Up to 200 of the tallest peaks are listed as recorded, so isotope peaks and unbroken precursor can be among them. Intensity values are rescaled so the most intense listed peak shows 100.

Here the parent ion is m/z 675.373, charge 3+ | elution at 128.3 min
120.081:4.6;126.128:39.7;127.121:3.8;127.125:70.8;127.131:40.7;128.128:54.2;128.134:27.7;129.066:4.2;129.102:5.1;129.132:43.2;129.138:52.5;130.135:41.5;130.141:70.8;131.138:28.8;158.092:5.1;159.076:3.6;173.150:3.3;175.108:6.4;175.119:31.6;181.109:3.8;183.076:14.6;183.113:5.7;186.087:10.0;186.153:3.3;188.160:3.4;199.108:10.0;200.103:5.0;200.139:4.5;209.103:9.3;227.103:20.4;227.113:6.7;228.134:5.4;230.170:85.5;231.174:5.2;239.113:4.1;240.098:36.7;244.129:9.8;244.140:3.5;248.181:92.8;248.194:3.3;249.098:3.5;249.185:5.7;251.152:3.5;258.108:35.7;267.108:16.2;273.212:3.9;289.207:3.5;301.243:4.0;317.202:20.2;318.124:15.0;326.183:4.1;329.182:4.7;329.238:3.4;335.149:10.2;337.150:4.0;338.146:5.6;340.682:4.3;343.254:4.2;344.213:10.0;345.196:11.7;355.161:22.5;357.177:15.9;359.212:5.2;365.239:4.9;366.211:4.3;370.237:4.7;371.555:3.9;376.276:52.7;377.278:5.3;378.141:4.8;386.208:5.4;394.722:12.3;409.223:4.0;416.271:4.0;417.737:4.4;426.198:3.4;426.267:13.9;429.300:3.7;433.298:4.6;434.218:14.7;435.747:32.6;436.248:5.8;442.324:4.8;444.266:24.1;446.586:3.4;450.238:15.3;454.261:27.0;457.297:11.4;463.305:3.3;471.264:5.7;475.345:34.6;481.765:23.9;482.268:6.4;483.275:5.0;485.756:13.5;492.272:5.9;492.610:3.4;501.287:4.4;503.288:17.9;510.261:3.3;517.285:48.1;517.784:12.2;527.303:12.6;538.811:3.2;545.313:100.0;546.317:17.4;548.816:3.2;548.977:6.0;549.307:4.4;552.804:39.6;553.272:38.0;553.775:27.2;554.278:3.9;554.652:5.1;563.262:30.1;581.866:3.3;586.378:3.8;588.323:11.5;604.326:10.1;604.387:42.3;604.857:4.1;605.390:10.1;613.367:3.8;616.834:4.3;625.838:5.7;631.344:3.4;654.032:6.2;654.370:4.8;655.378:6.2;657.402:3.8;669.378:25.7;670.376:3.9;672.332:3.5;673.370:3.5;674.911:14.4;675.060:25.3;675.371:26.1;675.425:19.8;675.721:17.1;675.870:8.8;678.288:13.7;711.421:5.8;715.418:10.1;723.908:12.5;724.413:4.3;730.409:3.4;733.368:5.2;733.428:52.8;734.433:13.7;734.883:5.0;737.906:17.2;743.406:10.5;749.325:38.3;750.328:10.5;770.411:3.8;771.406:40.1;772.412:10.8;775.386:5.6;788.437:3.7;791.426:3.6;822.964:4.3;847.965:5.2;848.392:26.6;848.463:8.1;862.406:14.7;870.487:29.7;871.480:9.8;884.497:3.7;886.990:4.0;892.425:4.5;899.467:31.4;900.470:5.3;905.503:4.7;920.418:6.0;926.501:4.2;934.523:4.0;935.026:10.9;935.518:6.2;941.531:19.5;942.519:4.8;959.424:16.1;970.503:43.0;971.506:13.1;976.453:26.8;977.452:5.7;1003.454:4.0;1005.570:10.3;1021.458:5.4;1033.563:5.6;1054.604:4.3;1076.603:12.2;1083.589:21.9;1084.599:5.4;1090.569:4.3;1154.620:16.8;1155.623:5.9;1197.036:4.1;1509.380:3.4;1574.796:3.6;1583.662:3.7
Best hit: (+229.16)-DVTPEQALAHEEVK(+229.16)
How sure: 0.99
Lower-ranked matches: none
Modifications: a TMT 6/10/11-plex tag on the N-terminus and a TMT 6/10/11-plex tag on K14
Formula: C83[13C]8H148N20[15N]2O29
Share of listed intensity explained: 48%
Bonds covered: 12 of 13
From protein: Ras GTPase-activating-like protein IQGAP1 (IQGAP1, P46940)
Taxon: Homo sapiens
Peptide ends: one end was not made by the enzyme
Order taken from the database: P4-E5
Interpreted peaks:
545.313,b3
230.170,cleaved tag
127.125,tag reporter
130.141,tag reporter
128.128,tag reporter
733.428,y4
376.276,y1
129.138,tag reporter
129.132,tag reporter
970.503,b7
604.387,y3
130.135,tag reporter
127.131,tag reporter
771.406,b5
126.128,tag reporter
475.345,y2
435.747,y5++
899.467,b6
870.487,y5
131.138,tag reporter
128.134,tag reporter
675.371,parent+++
444.266,b2
355.161,int. PEQ
1083.589,b8
317.202,a1
941.531,y6
546.317,b3 13C
1154.620,b9
734.433,y4 13C
971.506,b7 13C
527.303,b3-H2O
345.196,b1
772.412,b5 13C
715.418,y4-H2O
605.390,y3 13C
1155.623,b9 13C
436.248,y5++ 13C
471.264,y6++
338.146,int. AHE
775.386,b12++
1084.599,b8 13C
377.278,y1 13C
900.470,b6 13C
231.174,cleaved tag 13C
1054.604,y7
416.271,a2
337.150,int. PEQ-H2O
586.378,y3-H2O
127.121,tag reporter
426.198,int. PEQA

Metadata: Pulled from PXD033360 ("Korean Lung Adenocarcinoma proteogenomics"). The origin of the sample is Homo sapiens. Conditions of this sample: material: lung tissue; clinical group: never-smoker lung adenocarcinoma without EGFR or ALK alteration; extract: tryptic peptides, high-pH reversed-phase fraction, global proteome; fraction: 14. Digestion of the proteins employed trypsin. Instrument: Q Exactive, HCD.